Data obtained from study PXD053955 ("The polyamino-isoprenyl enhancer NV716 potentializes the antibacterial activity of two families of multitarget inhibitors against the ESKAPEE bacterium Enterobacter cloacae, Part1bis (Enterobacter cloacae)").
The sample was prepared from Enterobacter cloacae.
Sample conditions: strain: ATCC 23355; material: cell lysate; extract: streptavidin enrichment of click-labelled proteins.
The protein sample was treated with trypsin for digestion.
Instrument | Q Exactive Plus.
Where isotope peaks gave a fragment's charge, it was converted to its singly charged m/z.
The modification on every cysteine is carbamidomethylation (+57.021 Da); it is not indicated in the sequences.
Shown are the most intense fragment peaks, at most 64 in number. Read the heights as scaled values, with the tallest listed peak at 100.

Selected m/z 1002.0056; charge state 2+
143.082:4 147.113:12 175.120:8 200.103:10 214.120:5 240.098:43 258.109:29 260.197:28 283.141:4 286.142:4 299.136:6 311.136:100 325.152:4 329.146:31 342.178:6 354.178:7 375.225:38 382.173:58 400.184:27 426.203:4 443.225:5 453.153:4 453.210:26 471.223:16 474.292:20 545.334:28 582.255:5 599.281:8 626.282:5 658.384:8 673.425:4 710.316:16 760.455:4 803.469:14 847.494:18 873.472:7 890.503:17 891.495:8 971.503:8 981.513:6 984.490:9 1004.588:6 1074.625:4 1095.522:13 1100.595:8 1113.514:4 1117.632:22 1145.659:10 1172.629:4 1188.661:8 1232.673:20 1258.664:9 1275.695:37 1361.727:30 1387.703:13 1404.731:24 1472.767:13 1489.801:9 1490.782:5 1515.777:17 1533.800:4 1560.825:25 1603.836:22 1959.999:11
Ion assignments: {"147.113": "y1", "260.197": "y2", "375.225": "y3", "474.292": "y4", "545.334": "y5", "803.469": "y7", "890.503": "y8", "1117.632": "y10", "1188.661": "y11", "1275.695": "y12", "1404.731": "y13", "1603.836": "y15", "873.472": "y17²⁺", "258.109": "b2", "329.146": "b3", "400.184": "b4", "471.223": "b5", "599.281": "b6", "1113.514": "b11", "1100.595": "y10-NH3", "1258.664": "y12-NH3", "1387.703": "y13-NH3", "1515.777": "y14-NH3", "240.098": "b2-H2O", "311.136": "b3-H2O", "382.173": "b4-H2O", "453.210": "b5-H2O", "582.255": "b6-NH3", "710.316": "b7-H2O", "1095.522": "b11-H2O", "443.225": "a5", "143.082": "int AA", "200.103": "int QA", "214.120": "int AAA", "286.142": "int AVD", "342.178": "int QAAA"}
Likeliest peptide: EQAAAQESANLSSK(+43.01)AVDIK [85%]
Modified residues: carbamylation on K14
Calculated monoisotopic mass: 2001.9967 Da
Cleavages seen: 15 of 18
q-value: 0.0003